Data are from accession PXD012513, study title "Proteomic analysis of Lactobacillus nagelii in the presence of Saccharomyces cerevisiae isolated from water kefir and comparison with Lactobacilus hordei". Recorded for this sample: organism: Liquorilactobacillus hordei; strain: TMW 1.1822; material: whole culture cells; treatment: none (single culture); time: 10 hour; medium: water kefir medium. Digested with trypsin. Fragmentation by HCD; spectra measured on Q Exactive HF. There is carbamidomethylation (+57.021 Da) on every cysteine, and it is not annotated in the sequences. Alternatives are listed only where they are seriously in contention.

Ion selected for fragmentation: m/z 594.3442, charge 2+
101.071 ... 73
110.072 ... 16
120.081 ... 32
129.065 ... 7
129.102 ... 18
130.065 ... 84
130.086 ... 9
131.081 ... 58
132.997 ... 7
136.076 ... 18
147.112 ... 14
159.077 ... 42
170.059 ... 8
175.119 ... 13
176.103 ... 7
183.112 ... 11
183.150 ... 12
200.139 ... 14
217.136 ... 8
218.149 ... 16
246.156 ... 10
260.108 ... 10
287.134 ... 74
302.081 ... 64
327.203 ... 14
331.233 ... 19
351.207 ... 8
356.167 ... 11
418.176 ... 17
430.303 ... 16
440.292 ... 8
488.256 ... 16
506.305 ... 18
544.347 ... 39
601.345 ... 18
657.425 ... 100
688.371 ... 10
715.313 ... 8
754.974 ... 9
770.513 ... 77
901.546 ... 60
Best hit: SAQMILNVLAK
Confidence in the match: very high
Competing matches: none found
Formula: C52H94N14O15S
Share of listed intensity explained: 61%
Backbone bonds with an ion: 9 of 10
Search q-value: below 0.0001
Protein: adenosylhomocysteine nucleosidase (BSQ49_07420, A0A3Q8CDL0)
What each peak is:
- 147.112: y1+
- 218.149: y2+
- 331.233: y3+
- 430.303: y4+
- 544.347: y5+
- 657.425: y6+
- 770.513: y7+
- 901.546: y8+
- 159.077: b2+
- 287.134: b3+
- 418.176: b4+
- 129.102: y1-H2O+
- 130.086: y1-NH3+
- 200.139: y2-H2O+
- 131.081: a2+
- 327.203: LNV internal
- 101.071: Q immonium